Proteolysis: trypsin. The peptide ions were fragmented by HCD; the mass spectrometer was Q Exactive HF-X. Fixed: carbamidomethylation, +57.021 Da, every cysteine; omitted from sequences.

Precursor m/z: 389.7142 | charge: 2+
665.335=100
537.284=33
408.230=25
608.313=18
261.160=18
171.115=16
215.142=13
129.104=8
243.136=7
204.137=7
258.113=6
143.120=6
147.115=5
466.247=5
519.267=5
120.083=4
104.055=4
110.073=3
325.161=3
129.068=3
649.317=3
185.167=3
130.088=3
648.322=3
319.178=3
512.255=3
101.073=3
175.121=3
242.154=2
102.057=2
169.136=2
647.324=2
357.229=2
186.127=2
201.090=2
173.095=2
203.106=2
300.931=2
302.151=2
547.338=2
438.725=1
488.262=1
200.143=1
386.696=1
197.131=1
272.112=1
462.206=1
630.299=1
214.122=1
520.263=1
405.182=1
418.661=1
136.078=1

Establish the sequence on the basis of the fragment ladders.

The precursor at m/z 389.7142 with charge 2+ has a neutral mass of 777.414 Da.

y ions: C-terminus first, starting mass water plus a proton (19.018):
y1 147.115: +128.097 = K
y2 204.137: +57.022 = G
y3 261.160: +57.023 = G
y4 408.230: +147.070 = F
y6 608.313: +200.083 = a gap (could be A + E, in either order)
y7 665.335: +57.022 = G
What is left from the last y ion to MH+: 113.09 = L/I

b series | from N-terminus | start H+ (1.007):
b2 171.115: +170.108 = a gap (could be A + V, or G + L/I, in either order)
b3 242.154: +71.039 = A

Given the precursor mass, the b ion at 242.154 and the y ion at 408.230 break bonds that are 129.04 apart: E

The peptide assignment is IGAEFGGK, for which the calculated mass is 777.402 Da. The steps do not tell L from I, so the letters chosen there are not shown by the ladders.

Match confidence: almost certain, 99%
Peaks accounted for: [(147.115, "y1 +K"), (204.137, "y2 +G"), (261.160, "y3 +G"), (408.230, "y4 +F"), (608.313, "y6 +AE"), (665.335, "y7 +G"), (171.115, "b2 +IG"), (242.154, "b3 +A"), (129.104, "y1-H2O"), (130.088, "y1-NH3"), (186.127, "y2-H2O"), (519.267, "y5-H2O"), (647.324, "y7-H2O"), (143.120, "a2"), (101.073, "int. GA-CO"), (129.068, "int. GA"), (173.095, "int. AE-CO"), (201.090, "int. AE"), (258.113, "int. GAE"), (405.182, "int. GAEF"), (102.057, "immonium E"), (120.083, "immonium F")]